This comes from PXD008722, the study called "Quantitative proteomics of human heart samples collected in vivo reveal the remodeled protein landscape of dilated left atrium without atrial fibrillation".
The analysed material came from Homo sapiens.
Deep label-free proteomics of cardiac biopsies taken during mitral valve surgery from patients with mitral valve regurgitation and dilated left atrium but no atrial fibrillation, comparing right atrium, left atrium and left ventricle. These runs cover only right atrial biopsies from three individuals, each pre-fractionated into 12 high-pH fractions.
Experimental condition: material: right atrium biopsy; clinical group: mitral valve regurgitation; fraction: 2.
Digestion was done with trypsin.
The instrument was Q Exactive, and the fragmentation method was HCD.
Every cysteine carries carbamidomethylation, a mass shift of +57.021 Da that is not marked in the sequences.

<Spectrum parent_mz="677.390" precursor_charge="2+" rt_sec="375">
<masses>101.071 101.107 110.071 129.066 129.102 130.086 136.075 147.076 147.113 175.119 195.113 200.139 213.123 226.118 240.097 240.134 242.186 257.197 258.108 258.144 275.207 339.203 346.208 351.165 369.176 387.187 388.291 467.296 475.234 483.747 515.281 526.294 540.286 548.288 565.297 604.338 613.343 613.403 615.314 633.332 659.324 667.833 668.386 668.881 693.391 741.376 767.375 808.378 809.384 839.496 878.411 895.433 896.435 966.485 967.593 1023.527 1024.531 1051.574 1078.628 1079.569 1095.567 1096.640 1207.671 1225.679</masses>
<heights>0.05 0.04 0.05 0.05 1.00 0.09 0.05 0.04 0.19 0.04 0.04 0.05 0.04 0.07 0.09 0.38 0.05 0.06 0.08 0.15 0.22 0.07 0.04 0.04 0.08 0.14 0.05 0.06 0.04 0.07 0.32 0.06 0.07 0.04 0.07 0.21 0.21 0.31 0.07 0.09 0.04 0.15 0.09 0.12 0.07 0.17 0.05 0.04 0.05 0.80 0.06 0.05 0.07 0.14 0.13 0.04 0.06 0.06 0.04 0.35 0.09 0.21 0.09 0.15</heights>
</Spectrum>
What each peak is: 147.113 (y1) | 275.207 (y2) | 388.291 (y3) | 613.403 (y5) | 839.496 (y7) | 967.593 (y8) | 1096.640 (y9) | 1225.679 (y10) | 613.343 (y10²⁺) | 258.144 (b2) | 387.187 (b3) | 515.281 (b4) | 741.376 (b6) | 966.485 (b8) | 483.747 (b8²⁺) | 1079.569 (b9) | 540.286 (b9²⁺) | 1207.671 (b10) | 604.338 (b10²⁺) | 129.102 (y1-H2O) | 130.086 (y1-NH3) | 257.197 (y2-H2O) | 1078.628 (y9-H2O) | 240.134 (b2-H2O) | 369.176 (b3-H2O) | 475.234 (b8-NH3²⁺) | 101.107 (a1) | 1051.574 (a9) | 668.386 (precursor-H2O²⁺) | 668.881 (precursor-NH3²⁺) | 226.118 (internal-PQ) | 242.186 (internal-IK) | 339.203 (internal-PQI) | 467.296 (internal-PQIK) | 565.297 (internal-PEPQI) | 693.391 (internal-PEPQIK) | 101.071 (immonium Q)
ID: KEEKPEPQIKK
Estimated probability: 99%
Modified residues: none
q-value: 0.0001
Protein's organism: Homo sapiens
Neutral mass: 1352.765 Da